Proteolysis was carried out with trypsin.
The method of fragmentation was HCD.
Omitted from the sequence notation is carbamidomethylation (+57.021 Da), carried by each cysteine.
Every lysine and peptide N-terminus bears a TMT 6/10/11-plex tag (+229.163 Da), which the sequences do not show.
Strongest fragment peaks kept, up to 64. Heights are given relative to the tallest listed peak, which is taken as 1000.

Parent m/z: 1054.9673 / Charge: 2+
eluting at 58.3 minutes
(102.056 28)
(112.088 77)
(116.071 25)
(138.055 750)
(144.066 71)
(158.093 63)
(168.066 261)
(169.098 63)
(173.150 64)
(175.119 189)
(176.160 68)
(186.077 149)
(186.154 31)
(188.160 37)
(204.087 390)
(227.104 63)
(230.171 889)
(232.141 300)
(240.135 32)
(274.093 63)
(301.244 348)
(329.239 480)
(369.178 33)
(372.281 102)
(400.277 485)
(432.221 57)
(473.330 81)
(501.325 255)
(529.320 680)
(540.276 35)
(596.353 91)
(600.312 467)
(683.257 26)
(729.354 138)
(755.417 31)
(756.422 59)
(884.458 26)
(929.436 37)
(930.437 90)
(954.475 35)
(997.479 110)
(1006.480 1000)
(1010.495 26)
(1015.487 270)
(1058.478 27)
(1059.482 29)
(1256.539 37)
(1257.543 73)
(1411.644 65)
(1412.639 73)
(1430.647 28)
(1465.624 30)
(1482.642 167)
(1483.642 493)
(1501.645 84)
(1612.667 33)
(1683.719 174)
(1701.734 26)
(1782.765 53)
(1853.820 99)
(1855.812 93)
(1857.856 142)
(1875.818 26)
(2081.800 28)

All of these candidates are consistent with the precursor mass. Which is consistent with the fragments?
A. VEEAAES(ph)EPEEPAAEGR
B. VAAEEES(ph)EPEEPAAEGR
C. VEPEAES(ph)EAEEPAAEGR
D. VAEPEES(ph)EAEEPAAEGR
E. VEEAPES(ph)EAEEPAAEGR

The answer is VAEPEES(ph)EAEEPAAEGR, option D. b and y ions matched: 6 for A, 7 for B, 10 for C, 12 for D and 10 for E.

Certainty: firm
Assignments: 230.171 (intact tag), 529.320 (b3), 400.277 (b2), 329.239 (b1), 600.312 (y6), 301.244 (a1), 232.141 (y2), 501.325 (a3), 175.119 (y1), 1482.642 (y14-H3PO4), 729.354 (y7), 372.281 (a2), 112.088 (imm R-NH3), 1412.639 (b11-H3PO4 iso1), 1411.644 (b11-H3PO4), 158.093 (y1-NH3), 432.221 (y4), 1256.539 (y12-H3PO4), 929.436 (y9), 369.178 (internal EPAA), 240.135 (internal PAA), 755.417 (b5), 1059.482 (y10 iso1), 102.056 (imm E), 1058.478 (y10), 884.458 (b6)